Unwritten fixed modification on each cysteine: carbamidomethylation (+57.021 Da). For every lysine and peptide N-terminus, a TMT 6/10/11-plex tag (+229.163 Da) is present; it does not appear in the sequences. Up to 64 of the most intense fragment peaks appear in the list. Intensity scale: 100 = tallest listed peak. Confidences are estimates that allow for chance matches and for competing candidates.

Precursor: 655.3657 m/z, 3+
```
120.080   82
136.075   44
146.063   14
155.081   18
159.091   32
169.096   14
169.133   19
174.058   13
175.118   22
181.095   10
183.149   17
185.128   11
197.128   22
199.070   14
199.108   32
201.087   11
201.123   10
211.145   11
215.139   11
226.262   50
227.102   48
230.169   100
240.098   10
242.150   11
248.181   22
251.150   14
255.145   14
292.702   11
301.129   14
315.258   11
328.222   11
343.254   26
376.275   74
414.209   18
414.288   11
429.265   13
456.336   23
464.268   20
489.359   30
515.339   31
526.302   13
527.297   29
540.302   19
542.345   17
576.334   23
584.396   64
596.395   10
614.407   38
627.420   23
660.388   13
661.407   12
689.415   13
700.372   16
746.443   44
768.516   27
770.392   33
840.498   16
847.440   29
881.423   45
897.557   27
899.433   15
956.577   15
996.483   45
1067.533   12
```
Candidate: LLQALEAPEGWGPTPR (0.99)
Mods: only the fixed ones; Theoretical neutral mass: 1963.0730 Da; Precursor error: +1.2 ppm; Bonds covered: 10 of 15; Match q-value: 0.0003; Source protein: Tumor necrosis factor receptor superfamily member 6B (TNFRSF6B, O95407); Taxon: Homo sapiens; Neutral mass: 1963.075 Da
Assignments:
| m/z | ion |
|---|---|
| 230.169 | whole tag |
| 584.396 | b3 |
| 881.423 | y8-H2O |
| 996.483 | y9 |
| 770.392 | y7 |
| 159.091 | imm. W |
| 527.297 | y5 |
| 768.516 | b5 |
| 897.557 | b6 |
| 343.254 | b1 |
| 456.336 | b2 |
| 175.118 | y1 |
| 899.433 | y8 |
| 255.145 | y2-NH3 |
| 301.129 | internal-GWG |
| 1067.533 | y10 |
| 315.258 | a1 |

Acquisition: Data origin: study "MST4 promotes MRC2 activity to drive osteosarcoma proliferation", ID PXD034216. Sample origin: Homo sapiens. Recorded for this sample: strain: SaOS-2; material: osteosarcoma cells; tmt mix: MST4 overexpression and empty vector control, three replicates each. enzyme=trypsin. Instrument: Orbitrap Fusion (fragmentation by HCD).